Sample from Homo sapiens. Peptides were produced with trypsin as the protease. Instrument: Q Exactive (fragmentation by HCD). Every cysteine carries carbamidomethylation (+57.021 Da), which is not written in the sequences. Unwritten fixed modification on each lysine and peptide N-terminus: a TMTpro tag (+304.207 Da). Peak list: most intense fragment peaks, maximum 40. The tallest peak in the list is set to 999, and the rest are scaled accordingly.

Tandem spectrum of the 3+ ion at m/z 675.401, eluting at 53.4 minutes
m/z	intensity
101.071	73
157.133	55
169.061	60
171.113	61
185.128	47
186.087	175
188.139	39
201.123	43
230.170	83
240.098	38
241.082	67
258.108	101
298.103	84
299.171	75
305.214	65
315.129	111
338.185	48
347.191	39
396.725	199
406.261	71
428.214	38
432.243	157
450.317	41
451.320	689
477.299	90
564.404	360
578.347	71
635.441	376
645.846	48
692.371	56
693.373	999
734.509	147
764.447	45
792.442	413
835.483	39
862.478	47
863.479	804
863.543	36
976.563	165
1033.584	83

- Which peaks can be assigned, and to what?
  451.320	y_1
564.404	y_2
635.441	y_3
734.509	y_4
406.261	b_1
477.299	b_2
578.347	b_3
693.373	b_4
792.442	b_5
863.479	b_6
976.563	b_7
1033.584	b_8
764.447	a_5
835.483	a_6
157.133	int. AL-CO
171.113	int. VA
185.128	int. AL
186.087	int. GQ
240.098	int. QE-H2O
258.108	int. QE
299.171	int. LGQ
315.129	int. GQE
428.214	int. LGQE
101.071	immonium Q
305.214	whole tag

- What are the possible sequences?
  1. TATDVALGQEVAIK, probability 99%

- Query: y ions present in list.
  y1, y2, y3 and y4.